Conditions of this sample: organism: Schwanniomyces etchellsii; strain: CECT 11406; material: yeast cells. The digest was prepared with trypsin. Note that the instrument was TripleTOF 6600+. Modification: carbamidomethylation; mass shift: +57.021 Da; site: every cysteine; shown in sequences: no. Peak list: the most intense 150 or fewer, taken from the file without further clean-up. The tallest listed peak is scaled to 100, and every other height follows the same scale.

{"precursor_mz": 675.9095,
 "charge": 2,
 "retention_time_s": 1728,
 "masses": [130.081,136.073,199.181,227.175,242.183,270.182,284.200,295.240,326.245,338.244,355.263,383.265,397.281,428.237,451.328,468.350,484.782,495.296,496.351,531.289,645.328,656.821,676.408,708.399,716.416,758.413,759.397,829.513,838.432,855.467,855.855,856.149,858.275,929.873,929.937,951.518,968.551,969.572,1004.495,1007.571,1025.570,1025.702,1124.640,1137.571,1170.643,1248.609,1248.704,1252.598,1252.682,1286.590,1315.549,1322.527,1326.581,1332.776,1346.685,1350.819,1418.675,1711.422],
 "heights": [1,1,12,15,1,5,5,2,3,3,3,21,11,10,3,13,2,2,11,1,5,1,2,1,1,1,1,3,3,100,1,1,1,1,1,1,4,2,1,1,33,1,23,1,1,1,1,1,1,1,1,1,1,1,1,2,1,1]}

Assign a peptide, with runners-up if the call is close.
LLVGLPINNELR (99%)

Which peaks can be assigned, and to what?
a2 199.181, b2 227.175, int. LVG 270.182, b3 326.245, b4 383.265, y7++ 428.237, a5 468.350, y8++ 484.782, b5 496.351, y4 531.289, y5 645.328, y6 758.413, y7 855.467, y8-NH3 951.518, y8 968.551, y9-H2O 1007.571, y9 1025.570, y10 1124.640